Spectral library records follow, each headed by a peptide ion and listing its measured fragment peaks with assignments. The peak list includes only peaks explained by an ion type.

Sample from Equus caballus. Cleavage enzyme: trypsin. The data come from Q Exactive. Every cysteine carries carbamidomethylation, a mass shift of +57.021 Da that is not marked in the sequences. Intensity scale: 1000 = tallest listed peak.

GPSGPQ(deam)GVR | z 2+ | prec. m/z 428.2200
112.087;20[R-NH3 immonium] 117.066;29[int. SG-CO] 127.050;23[int. SG-H2O] 127.087;1000[a2] 145.061;36[int. SG] 155.082;521[b2]
167.082;41[int. PS-H2O] 175.119;239[y1] 185.092;56[int. PS] 199.108;36[int. PQ(deam)-CO] 224.103;165[b3-H2O] 227.103;39[int. PQ(deam)]
242.114;124[b3] 257.162;21[y2-NH3] 274.188;23[y2] 281.124;53[b4-H2O] 284.124;52[int. GPQ(deam)] 299.136;25[b4]
314.183;34[y3-NH3] 331.209;274[y3] 383.194;20[int. PQ(deam)GV] 442.242;23[y4-H2O] 460.252;101[y4] 540.277;36[y5-NH3]
557.305;478[y5] 597.301;26[y6-NH3] 614.326;453[y6] 683.347;105[y7-H2O] 701.358;856[y7] 798.411;80[y8]
Reliability: 99%